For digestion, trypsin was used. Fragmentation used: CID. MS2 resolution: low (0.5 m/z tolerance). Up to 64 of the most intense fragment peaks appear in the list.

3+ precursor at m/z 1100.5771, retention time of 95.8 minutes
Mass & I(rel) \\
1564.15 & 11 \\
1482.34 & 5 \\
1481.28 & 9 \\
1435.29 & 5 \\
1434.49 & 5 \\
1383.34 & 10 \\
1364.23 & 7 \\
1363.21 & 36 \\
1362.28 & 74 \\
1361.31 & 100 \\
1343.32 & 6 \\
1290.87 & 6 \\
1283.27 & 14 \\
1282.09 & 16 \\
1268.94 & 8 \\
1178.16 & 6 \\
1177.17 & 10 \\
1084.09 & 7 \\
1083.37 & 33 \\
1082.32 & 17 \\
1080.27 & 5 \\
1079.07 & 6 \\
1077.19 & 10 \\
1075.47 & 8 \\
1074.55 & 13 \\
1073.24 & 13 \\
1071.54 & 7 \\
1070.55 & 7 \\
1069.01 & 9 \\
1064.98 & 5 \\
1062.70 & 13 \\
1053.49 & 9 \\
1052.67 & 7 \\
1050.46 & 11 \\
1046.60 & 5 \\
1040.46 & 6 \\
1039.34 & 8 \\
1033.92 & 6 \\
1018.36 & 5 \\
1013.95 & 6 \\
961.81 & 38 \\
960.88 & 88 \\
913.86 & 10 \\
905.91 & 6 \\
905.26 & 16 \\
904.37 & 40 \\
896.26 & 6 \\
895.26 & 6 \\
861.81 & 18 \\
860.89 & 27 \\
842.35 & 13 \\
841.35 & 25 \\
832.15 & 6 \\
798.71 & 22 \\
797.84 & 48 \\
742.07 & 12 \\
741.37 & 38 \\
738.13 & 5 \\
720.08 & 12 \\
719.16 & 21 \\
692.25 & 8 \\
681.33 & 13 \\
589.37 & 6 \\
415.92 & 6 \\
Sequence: TANEPSAGTQAAVALVLSGSLPSPFTISQTDLR
Estimated probability: 0.90
Molecular formula: C143H235N39O50 | Theoretical neutral mass: 3298.7045 Da | Error: +1.5 ppm | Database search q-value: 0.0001 | Neutral mass: 3298.709 Da
Labelled peaks: b(21)-H2O^2 960.88, b(17)^2 797.84, b(20)-H2O^2 904.37, b(16)^2 741.37, b(19)-H2O^2 860.89, b(18)^2 841.35, y(6) 719.16, b(27)-H2O^2 1282.09, y(12)^2 681.33, y(6) 13C 720.08, y(31)^2 1564.15, b(20)^2 913.86, y(10)^2 589.37, y(13)^2 738.13